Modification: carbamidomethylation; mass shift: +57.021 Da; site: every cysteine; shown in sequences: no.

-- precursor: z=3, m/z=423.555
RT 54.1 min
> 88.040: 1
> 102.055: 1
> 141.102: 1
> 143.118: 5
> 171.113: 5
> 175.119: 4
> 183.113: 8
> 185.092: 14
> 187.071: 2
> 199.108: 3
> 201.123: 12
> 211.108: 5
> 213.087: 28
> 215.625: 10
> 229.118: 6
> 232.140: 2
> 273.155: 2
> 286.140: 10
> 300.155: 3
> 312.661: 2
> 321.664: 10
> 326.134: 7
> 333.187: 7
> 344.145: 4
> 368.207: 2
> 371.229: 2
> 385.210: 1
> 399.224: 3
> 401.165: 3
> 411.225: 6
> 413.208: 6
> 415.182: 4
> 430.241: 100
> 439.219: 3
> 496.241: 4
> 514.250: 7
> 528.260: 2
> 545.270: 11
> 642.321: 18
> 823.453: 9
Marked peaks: 175.12 = y1 +R; 232.14 = y2 +G; 333.19 = y3 +T; 430.24 = y4 +P; 215.63 = y4²⁺; 545.27 = y5 +D; 642.32 = y6 +P; 321.66 = y6²⁺; 229.12 = b2 +EV; 344.15 = b3 +D; 514.25 = b5 +IG; 312.66 = y6-H2O²⁺; 211.11 = b2-H2O; 326.13 = b3-H2O; 439.22 = b4-H2O; 496.24 = b5-H2O; 102.06 = a1; 201.12 = a2; 143.12 = int IG-CO; 171.11 = int IG; 185.09 = int PD-CO; 199.11 = int PT; 213.09 = int PD; 286.14 = int DIG; 385.21 = int VDIG; 399.22 = int DIGI; 88.04 = Imm-D
Sequence: EVDIGIPDPTGR
Probability correct: 0.99
Modified residues: none
Molecular formula: C54H89N15O20
Calculated monoisotopic mass: 1267.6408 Da
Bonds covered: 9 of 11
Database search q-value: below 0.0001
Species: Sordaria macrospora
Measured neutral mass: 1267.643 Da

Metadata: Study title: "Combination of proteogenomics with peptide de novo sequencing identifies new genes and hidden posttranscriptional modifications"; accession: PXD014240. The biological material was derived from Sordaria macrospora. Experimental condition: strain: R19027 (wild type); genotype: wild type; genome: PRJNA391581; material: mycelium; time: 7 days; medium: BMM liquid medium; method: trypsin digestion, pH 8. Cleavage enzyme: trypsin.